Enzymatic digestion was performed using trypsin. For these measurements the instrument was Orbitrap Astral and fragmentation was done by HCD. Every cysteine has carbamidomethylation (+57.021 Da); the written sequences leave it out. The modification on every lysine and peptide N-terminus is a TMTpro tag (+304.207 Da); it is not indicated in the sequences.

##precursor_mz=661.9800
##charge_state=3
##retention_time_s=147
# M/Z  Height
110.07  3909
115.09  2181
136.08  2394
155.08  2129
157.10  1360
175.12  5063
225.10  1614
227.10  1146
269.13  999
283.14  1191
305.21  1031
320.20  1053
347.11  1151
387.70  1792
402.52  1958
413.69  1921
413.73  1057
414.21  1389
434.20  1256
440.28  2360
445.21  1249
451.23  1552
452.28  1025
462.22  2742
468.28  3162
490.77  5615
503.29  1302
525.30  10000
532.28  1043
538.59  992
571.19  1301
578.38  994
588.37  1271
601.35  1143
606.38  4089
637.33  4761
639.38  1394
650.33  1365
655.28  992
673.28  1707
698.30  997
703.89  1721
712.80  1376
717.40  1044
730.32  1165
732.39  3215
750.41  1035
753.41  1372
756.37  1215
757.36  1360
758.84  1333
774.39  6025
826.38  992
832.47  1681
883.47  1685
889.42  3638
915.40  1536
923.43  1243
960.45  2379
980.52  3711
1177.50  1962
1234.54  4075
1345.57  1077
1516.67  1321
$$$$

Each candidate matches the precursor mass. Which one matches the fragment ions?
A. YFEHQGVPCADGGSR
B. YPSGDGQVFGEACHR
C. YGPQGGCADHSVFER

The answer is C. Matched b and y ion counts: 4 for A, 4 for B and 16 for C.

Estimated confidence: very strong, 99%
Peak identities: 110.07 (Imm-H); 136.08 (Imm-Y); 155.08 (internal GP); 175.12 (y1); 225.10 (internal HS); 283.14 (internal GPQ); 305.21 (tag ion); 387.70 (y6^2); 434.20 (y3-17); 440.28 (a1); 445.21 (y7^2); 451.23 (y3); 468.28 (b1); 525.30 (b2); 532.28 (y4-18); 637.33 (y5); 673.28 (y12-17^2); 730.32 (y13^2); 732.39 (b4-18); 750.41 (b4); 756.37 (y6-18); 757.36 (y6-17); 758.84 (y14^2); 774.39 (y6); 889.42 (y7); 960.45 (y8); 1177.50 (y10); 1234.54 (y11); 1345.57 (y12-17); 1516.67 (y14)
Likely also present: TTVPEVEPPQDSHSR, charge 3, m/z 661.67; its peaks: 606.38 (b3); 826.38 (y7); 832.47 (b5); 923.43 (y8)